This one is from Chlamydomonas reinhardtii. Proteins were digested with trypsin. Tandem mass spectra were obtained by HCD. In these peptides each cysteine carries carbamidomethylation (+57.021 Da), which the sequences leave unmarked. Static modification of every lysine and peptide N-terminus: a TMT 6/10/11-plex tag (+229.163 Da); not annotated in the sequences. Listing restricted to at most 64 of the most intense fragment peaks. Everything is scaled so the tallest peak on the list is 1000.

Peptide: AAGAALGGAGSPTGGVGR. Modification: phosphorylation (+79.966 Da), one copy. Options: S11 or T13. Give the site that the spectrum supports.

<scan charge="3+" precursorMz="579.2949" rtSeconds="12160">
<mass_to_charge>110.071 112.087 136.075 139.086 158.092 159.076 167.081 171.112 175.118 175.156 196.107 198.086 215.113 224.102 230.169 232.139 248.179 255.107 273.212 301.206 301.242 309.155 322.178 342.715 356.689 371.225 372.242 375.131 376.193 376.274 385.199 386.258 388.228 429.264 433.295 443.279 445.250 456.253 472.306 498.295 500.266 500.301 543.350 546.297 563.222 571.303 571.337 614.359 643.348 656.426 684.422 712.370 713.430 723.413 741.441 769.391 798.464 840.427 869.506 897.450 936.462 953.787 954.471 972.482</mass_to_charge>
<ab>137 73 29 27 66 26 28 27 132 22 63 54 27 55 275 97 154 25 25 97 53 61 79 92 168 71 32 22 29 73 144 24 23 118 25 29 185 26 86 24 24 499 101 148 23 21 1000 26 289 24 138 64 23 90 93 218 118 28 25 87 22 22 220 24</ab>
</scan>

The modification is placed on S11, which gives AAGAALGGAGS(+79.97)PTGGVGR. What is seen for y7^2 at 322.178, y6 at 546.297 and y7 at 643.348 fits S11 and does not fit T13.

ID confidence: firm
Identified fragments: {"imm(R-17)": 112.087, "y1-17": 158.092, "internal TG": 159.076, "internal LG": 171.112, "y1": 175.118, "y2-17": 215.113, "cleaved tag": 230.169, "y2": 232.139, "a1": 273.212, "b1": 301.206, "y7^2": 322.178, "y8-98^2": 356.689, "b2": 372.242, "y9-98^2": 385.199, "y4": 388.228, "b3": 429.264, "y5": 445.250, "a4": 472.306, "b4": 500.301, "y6": 546.297, "b5": 571.337, "y7": 643.348, "a6": 656.426, "b6": 684.422, "y8-98": 712.370, "b7": 741.441, "y9-98": 769.391, "b8": 798.464, "y10-98": 840.427, "b9": 869.506, "y11-98": 897.450, "y12-98": 954.471}